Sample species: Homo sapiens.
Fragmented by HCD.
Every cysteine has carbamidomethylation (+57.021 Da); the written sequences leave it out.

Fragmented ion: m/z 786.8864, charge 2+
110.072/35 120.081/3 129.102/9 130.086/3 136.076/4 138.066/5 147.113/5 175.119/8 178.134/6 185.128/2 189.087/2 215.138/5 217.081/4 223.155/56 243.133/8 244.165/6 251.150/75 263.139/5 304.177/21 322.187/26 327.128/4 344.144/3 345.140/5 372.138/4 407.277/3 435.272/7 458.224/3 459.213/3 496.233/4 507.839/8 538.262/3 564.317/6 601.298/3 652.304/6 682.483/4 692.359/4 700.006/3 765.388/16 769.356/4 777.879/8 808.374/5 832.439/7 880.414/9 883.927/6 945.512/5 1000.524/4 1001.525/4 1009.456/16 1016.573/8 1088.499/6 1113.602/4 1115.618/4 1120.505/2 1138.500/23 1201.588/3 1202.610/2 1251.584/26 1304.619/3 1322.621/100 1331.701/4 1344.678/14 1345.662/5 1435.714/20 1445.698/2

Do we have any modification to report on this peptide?
No.

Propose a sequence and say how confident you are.
- HLALEEDLNSEFR: confident

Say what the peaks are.
175.119 y1 +R | 538.262 y4 +SEF | 652.304 y5 +N | 765.388 y6 +L | 880.414 y7 +D | 1009.456 y8 +E | 1138.500 y9 +E | 1322.621 y11 +AL | 1435.714 y12 +L | 251.150 b2 +HL | 322.187 b3 +A | 435.272 b4 +L | 564.317 b5 +E | 1251.584 b11 | 1304.619 y11-H2O | 304.177 b3-H2O | 223.155 a2 | 407.277 a4 | 777.879 p-H2O++ | 185.128 int LA | 189.087 int SE-CO | 215.138 int LE-CO | 217.081 int SE | 243.133 int LE | 110.072 H immonium | 120.081 F immonium

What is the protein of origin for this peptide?
Transcriptional regulator ATRX (ATRX, P46100), residues 406 to 418.